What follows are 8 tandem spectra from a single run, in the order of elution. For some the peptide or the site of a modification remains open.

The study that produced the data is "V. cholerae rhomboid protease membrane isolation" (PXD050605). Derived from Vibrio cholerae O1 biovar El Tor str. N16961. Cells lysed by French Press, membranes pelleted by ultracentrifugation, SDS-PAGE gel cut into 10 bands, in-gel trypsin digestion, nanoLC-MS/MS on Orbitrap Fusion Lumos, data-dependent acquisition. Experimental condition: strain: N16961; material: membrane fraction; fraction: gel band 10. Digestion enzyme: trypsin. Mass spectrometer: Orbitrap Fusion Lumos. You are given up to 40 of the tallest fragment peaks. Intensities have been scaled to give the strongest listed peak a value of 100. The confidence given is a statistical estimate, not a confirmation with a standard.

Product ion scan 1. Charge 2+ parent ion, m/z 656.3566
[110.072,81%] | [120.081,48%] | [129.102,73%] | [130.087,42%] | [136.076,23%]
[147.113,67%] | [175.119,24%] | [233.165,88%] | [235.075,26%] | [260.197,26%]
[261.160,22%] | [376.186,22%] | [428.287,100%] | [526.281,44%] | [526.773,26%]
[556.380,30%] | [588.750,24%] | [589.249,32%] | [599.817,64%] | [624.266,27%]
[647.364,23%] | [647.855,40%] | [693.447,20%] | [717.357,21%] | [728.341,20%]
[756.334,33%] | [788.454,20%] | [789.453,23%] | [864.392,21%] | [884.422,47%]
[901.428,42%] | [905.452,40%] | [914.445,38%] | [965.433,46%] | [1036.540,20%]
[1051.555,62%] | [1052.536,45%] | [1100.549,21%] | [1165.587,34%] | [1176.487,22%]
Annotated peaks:
147.11 y1
260.20 y2
428.29 y4
556.38 y5
693.45 y6
1051.56 y9
526.28 y9(2+)
599.82 y10(2+)
261.16 b2
376.19 b3
756.33 b6
884.42 b7
1165.59 b10
129.10 y1-18
130.09 y1-17
233.17 a2
728.34 a6
110.07 imm H
120.08 imm F
Ranking:
1. LFDENHKPAIK 99%
Calculated monoisotopic mass: 1310.6983 Da | Bond coverage: 8 of 10 | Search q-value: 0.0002 | Source protein: Na(+)-translocating NADH-quinone reductase subunit C (nqrC, P0C6E0)

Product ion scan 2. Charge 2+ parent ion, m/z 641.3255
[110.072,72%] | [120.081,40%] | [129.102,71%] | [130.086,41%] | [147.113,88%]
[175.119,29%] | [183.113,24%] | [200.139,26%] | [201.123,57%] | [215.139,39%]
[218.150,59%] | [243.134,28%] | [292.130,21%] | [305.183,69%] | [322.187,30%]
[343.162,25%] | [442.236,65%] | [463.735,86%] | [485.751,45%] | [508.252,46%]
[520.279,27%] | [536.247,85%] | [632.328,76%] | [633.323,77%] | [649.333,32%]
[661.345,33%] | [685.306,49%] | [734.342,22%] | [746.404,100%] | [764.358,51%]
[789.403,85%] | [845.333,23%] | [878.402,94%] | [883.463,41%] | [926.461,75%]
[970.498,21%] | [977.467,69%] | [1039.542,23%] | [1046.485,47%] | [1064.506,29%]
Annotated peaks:
147.11 y1
218.15 y2
305.18 y3
633.32 y6
746.40 y7
883.46 y8
442.24 y8(2+)
970.50 y9
485.75 y9(2+)
536.25 b5
649.33 b6
764.36 b7
878.40 b8
977.47 b9
1064.51 b10
129.10 y1-18
130.09 y1-17
200.14 y2-18
201.12 y2-17
1046.49 b10-18
183.11 a2
508.25 a5
343.16 int(LDN)
110.07 imm H
Ranking:
1. (-17.03)-QVTSHLDNVSAK 99%
Calculated monoisotopic mass: 1280.6361 Da | Bond coverage: 9 of 11 | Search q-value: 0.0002 | Source protein: Phosphopantetheine adenylyltransferase (coaD, Q9KVC4)
Further peaks fit a co-eluting peptide: EIIHQQMGGLR (2+, m/z 641.34): y1 175.12, b2 243.13, y6 661.35, y7 789.40, y8 926.46, y9 1039.54

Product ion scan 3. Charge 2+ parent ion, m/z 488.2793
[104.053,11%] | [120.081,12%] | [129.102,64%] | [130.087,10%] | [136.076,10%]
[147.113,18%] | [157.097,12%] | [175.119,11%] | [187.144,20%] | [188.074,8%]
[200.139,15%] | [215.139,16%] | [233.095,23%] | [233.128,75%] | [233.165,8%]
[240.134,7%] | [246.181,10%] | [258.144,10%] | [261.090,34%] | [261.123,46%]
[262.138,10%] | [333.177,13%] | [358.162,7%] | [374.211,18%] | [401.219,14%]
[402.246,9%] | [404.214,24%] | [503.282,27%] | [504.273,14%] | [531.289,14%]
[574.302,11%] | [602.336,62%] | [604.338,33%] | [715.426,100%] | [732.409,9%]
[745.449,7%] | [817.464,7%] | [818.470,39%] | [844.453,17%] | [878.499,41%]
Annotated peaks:
147.11 y1
262.14 y2
333.18 y3
404.21 y4
258.14 b3
129.10 y1-18
130.09 y1-17
844.45 y9-18
240.13 b3-18
Ranking:
1. LGSVSKAADK 90%
Calculated monoisotopic mass: 974.5397 Da | Bond coverage: 5 of 9 | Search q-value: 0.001 | Source protein: Transcriptional regulator, LysR family (VC_0781, Q9KTV6)

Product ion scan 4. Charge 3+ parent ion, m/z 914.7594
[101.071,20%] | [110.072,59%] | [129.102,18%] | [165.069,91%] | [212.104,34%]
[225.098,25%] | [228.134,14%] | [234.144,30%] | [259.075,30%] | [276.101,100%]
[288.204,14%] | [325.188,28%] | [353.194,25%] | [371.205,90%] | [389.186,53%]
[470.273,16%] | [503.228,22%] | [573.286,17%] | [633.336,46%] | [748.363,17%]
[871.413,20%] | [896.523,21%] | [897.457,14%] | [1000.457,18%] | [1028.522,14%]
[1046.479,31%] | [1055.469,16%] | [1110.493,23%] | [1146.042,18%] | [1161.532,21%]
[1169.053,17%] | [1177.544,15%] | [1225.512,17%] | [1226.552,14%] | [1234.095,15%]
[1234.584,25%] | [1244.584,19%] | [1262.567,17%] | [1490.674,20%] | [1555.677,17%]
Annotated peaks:
234.14 y2
371.21 y3
470.27 y4
633.34 y5
748.36 y6
1110.49 y9
1225.51 y10
1177.54 y20(2+)
1234.10 y21(2+)
276.10 b2
389.19 b3
503.23 b4
1055.47 b18(2+)
129.10 y1-18
353.19 y3-18
1262.57 y11-64
1490.67 y13-64
212.10 b2-64
259.08 b2-17
325.19 b3-64
225.10 int(HS)
228.13 int(IN)
101.07 imm Q
110.07 imm H
Ranking:
1. M(+15.99)QINIQGHHIDLTDSM(+15.99)QDYVHSK 90%
Calculated monoisotopic mass: 2741.2537 Da | Bond coverage: 10 of 22 | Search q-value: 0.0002 | Source protein: Ribosome hibernation promoting factor (VC_2530, H9L4N9)

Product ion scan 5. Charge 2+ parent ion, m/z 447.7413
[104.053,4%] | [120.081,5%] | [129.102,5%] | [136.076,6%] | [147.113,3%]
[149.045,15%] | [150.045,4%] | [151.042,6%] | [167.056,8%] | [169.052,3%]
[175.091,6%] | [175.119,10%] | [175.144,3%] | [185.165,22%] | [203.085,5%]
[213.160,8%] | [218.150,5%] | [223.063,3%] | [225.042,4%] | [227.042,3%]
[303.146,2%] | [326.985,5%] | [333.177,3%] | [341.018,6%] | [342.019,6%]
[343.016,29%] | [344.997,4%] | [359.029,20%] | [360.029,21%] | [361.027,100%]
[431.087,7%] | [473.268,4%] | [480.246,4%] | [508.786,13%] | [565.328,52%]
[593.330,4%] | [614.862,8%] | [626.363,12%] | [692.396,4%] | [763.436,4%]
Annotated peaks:
147.11 y1
218.15 y2
333.18 y3
480.25 y4
593.33 y5
692.40 y6
763.44 y7
203.09 b2
129.10 y1-18
175.09 a2
104.05 imm M
120.08 imm F
Ranking:
1. MAVIFDAK 90%
Calculated monoisotopic mass: 893.4681 Da | Bond coverage: 7 of 7 | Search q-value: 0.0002 | Source protein: DNA polymerase I (polA, Q9KVN3)

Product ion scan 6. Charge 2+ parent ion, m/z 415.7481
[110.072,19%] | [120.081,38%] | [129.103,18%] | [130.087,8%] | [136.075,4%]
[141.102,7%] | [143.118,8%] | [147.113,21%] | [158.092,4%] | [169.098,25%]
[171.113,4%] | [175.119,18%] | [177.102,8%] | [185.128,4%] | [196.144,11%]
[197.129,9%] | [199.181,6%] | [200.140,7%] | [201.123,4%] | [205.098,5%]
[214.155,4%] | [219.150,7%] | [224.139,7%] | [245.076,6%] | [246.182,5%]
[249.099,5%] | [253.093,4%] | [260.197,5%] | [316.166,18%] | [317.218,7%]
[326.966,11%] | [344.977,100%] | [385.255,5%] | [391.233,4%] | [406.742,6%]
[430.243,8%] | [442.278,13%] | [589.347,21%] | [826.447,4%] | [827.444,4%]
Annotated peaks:
175.12 y1
385.26 y3
442.28 y4
589.35 y5
158.09 y1-17
224.14 b2-18
214.16 a2
406.74 p-18(2+)
120.08 imm F
Ranking:
1. QLFGPIR 98%
Calculated monoisotopic mass: 829.4810 Da | Bond coverage: 4 of 6 | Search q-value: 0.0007 | Source protein: Transcriptional regulator, LysR family (VC_2485, Q9KP88)

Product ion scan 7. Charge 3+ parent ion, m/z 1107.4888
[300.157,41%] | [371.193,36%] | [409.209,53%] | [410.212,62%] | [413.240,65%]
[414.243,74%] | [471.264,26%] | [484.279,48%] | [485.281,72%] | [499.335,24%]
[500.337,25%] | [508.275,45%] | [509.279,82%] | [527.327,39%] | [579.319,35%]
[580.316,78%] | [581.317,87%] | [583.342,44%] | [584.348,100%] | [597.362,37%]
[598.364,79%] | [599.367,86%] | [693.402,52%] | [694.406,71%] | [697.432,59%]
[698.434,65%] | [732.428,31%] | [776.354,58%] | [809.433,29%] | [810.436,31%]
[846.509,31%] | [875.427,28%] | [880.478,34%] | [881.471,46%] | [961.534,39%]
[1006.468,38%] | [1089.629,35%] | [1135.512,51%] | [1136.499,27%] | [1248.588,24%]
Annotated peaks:
776.35 y6
875.43 y7
1006.47 y8
1135.51 y9
1248.59 y10
Ranking:
1. EYTSMANPASVYC(+57.02)VEQGGQLEMVTENEQR 60%

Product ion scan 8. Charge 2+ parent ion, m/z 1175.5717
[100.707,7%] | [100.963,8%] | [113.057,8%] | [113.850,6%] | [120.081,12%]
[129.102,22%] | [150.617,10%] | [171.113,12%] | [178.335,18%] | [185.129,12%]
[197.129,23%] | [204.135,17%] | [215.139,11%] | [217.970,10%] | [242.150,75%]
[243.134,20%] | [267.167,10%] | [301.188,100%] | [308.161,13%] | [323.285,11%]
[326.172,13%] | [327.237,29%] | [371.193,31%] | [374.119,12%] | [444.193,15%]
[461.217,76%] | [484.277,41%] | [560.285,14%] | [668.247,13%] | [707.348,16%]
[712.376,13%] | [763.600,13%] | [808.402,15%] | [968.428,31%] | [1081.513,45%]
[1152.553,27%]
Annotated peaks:
204.14 y2
301.19 y3
461.22 y4
560.29 y5
707.35 y6
808.40 y7
968.43 y8
1081.51 y9
1152.55 y10
171.11 b2
242.15 b3
484.28 b5
712.38 b7
129.10 y1-18
444.19 y4-17
185.13 int(AL)
215.14 int(LE-28)
243.13 int(LE)
371.19 int(GALE)
374.12 int(DEE)
120.08 imm F
Ranking:
1. LGALELDEEDLALC(+57.02)TFVC(+57.02)PGK 99%
Calculated monoisotopic mass: 2349.1232 Da | Bond coverage: 13 of 20 | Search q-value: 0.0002 | Source protein: Na(+)-translocating NADH-quinone reductase subunit A (nqrA, Q9KPS1)